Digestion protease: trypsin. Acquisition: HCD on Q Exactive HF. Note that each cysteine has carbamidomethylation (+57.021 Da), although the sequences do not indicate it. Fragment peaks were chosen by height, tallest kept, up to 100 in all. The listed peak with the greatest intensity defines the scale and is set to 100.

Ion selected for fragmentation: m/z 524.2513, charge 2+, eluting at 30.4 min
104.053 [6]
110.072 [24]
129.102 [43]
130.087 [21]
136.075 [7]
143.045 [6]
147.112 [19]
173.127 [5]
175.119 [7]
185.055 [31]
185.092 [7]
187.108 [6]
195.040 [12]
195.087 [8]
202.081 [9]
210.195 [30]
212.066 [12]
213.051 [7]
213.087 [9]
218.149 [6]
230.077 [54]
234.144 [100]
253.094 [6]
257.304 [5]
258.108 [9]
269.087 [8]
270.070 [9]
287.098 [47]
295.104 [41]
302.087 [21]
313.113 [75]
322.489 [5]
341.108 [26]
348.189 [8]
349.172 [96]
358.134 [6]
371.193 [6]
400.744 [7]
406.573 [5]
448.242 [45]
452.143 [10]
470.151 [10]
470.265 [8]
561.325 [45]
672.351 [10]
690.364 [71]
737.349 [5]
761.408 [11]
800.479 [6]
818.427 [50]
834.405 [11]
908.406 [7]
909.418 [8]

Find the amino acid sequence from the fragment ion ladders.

The precursor m/z of 524.2513 at charge 2+ translates to a neutral mass of 1046.488 Da.

Stepping through the y ions from the C-terminus, beginning from water plus a proton (19.018):
y1 147.112: +128.094 = K
y2 234.144: +87.032 = S
y3 349.172: +115.028 = tentatively D
y4 448.242: +99.070 = V
y5 561.325: +113.083 = L/I
y6 690.364: +129.039 = E
y7 761.408: +71.044 = A
y8 818.427: +57.019 = G
Remainder from the last y ion to MH+: 229.07 = a gap consistent with D + N

Starting from a proton (1.007), the b series reads from the N-terminus:
b2 230.077: +229.070 = a gap consistent with D + N
b3 287.098: +57.021 = G
b4 358.134: +71.036 = A

That gives {229.070}GAELV{115.028}SK; these steps do not settle the rest. I and L are not distinguished.

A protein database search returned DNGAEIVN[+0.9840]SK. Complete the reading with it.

229.070 = DN (calculated 229.070)
115.028 = N[+0.9840] (calculated 115.027)
The whole peptide comes to 1046.488 Da, against 1046.488 measured.

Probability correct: 0.99
Fragment annotation: 234.144 [y2], 349.172 [y3], 690.364 [y6], 230.077 [b2], 818.427 [y8], 287.098 [b3], 561.325 [y5], 448.242 [y4], 129.102 [y1-H2O], 341.108 [b4-NH3], 130.087 [y1-NH3], 147.112 [y1], 212.066 [b2-H2O], 761.408 [y7], 470.151 [b5-NH3], 672.351 [y6-H2O], 270.070 [b3-NH3], 202.081 [a2], 258.108 [int. GAE], 269.087 [b3-H2O], 213.051 [b2-NH3], 371.193 [int. GAEI], 358.134 [b4]